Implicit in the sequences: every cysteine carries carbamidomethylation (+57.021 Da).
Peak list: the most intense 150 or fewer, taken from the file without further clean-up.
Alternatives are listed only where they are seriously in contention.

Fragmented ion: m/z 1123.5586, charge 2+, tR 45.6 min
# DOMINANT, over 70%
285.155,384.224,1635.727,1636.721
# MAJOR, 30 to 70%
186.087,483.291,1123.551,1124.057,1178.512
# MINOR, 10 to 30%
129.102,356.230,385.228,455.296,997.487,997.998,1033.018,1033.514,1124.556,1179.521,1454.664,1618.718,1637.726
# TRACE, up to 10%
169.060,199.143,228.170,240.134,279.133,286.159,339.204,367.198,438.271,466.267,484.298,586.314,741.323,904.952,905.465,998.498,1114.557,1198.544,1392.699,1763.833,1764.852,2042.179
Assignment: GQVVVKPGTTTPHTEFEGQAY, secure
Chemical formula: C100H152N26O33
Monoisotopic mass: 2245.1015 Da
Mass error: +0.5 ppm
Matched intensity: 87%
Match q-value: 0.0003
Specificity: one end was not made by the enzyme
Order taken from the database: G1-Q2, P7-G8, P12-E17, G18-Q19
Peak assignments: 285.155 is b3, 384.224 is b4, 1635.727 is y15, 1636.721 is y15 isotope, 1124.057 is parent 2+ isotope, 1123.551 is parent 2+, 186.087 is b2, 483.291 is b5, 1178.512 is y10, 1124.556 is parent 2+ 2nd isotope, 356.230 is a4, 1637.726 is y15 2nd isotope, 455.296 is a5, 1179.521 is y10 isotope, 997.487 is b19 2+, 1033.514 is b20 2+ isotope, 1618.718 is y15-NH3, 1033.018 is b20 2+, 385.228 is b4 isotope, 228.170 is int. VK, 286.159 is b3 isotope, 1763.833 is y16, 367.198 is b4-NH3, 1114.557 is parent-H2O 2+, 904.952 is b17 2+, 484.298 is b5 isotope, 466.267 is b5-NH3, 741.323 is y13 2+, 169.060 is b2-NH3, 199.143 is int. VV

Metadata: Digested with trypsin. For these measurements the instrument was Q Exactive and fragmentation was done by HCD.